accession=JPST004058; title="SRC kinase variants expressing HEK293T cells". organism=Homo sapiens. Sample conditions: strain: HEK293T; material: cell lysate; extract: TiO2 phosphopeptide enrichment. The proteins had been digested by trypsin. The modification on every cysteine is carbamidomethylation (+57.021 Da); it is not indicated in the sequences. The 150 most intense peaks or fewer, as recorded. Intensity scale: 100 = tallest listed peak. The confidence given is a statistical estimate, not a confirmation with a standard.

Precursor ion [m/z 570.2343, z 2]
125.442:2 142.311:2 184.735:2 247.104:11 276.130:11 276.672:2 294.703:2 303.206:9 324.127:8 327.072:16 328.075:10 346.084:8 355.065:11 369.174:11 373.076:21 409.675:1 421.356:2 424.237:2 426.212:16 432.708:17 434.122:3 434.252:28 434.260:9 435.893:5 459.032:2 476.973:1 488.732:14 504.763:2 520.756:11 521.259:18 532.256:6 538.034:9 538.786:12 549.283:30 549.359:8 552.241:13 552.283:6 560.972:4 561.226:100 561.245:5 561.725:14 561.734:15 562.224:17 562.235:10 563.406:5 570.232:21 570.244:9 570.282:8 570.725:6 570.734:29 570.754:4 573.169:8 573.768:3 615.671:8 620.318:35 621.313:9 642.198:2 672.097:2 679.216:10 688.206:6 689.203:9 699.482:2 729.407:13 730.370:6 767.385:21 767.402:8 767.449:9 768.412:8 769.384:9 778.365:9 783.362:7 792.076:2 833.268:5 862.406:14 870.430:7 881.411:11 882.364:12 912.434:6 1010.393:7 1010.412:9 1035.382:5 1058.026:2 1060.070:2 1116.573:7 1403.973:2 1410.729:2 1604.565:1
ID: EY[Phospho]FADMKR, probability 99%
Formula: C47H71N12O17PS
Error: +1.9 ppm
Backbone bonds with an ion: 5 of 7
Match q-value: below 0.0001
Order taken from the database: M6-R8
Assignments: 434.252 y3, 549.283 y4, 620.318 y5, 767.385 y6, 1010.412 y7, 373.076 b2, 532.256 y4-NH3, 355.065 b2-H2O, 573.169 b4-H2O, 688.206 b5-H2O, 561.226 parent-H2O^2, 570.232 parent^2, 561.725 parent-H2O^2+i, 562.224 parent-H2O^2+2i